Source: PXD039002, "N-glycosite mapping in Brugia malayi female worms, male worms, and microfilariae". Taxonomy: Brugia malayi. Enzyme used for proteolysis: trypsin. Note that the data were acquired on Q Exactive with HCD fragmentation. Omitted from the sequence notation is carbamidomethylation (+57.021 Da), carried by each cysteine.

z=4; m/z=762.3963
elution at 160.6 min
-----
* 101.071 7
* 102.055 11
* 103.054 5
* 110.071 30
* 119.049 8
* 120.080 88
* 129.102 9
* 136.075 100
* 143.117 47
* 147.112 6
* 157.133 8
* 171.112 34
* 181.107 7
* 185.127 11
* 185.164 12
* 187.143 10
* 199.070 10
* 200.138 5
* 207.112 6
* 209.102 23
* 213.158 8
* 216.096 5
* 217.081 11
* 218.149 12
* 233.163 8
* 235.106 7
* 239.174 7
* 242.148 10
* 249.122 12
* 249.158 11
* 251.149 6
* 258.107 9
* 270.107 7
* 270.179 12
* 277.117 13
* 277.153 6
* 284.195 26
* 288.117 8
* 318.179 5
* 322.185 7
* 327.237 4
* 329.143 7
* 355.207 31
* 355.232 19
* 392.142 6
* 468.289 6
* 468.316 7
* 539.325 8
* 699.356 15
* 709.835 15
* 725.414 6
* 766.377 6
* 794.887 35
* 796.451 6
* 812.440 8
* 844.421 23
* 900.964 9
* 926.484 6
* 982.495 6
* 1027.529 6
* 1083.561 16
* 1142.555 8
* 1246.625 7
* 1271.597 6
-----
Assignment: AVLALQEASEAYLVGLFEDTNLCAIHAK
Posterior probability: 99%
Modifications: only the fixed ones
Precursor error: +2.6 ppm
Intensity explained: 96%
Backbone bonds with an ion: 23 of 27
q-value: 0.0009
Cleavage: one end was not made by the enzyme
Residues the ladder does not order: A1-V2, Q6-E7, S9-A11
Ion assignments: immonium Q at 101.07; immonium E at 102.06; immonium H at 110.07; immonium F at 120.08; y1-H2O at 129.10; immonium Y at 136.08; a2 at 143.12; y1 at 147.11; int LA-CO at 157.13; b2 at 171.11; int HA-CO at 181.11; int LA at 185.13; int VL-CO at 185.16; int SE-H2O at 199.07; y2-H2O at 200.14; int AY-CO at 207.11; int HA at 209.10; int VL at 213.16; int TN at 216.10; int SE at 217.08; y2 at 218.15; int AY at 235.11; int LQ at 242.15; int FE-CO at 249.12; int YL-CO at 249.16; int IH at 251.15; int QE at 258.11; int EAS-H2O at 270.11; int LVG at 270.18; int FE at 277.12; int YL at 277.15; b3 at 284.20; int EAS at 288.12; int GLF at 318.18; int AIH at 322.19; a4 at 327.24; int QEA at 329.14; y3 at 355.21; b4 at 355.23; int FED at 392.14; y4 at 468.29; b5 at 468.32; y5 at 539.33; y6 at 699.36; y12++ at 709.84; b7 at 725.41; y13++ at 766.38; y14++ at 794.89; b8 at 796.45; y7 at 812.44; y15++ at 844.42; y16++ at 900.96; y8 at 926.48; y17++ at 982.50; y9 at 1027.53; b11 at 1083.56; y10 at 1142.56; b12 at 1246.63; y11 at 1271.60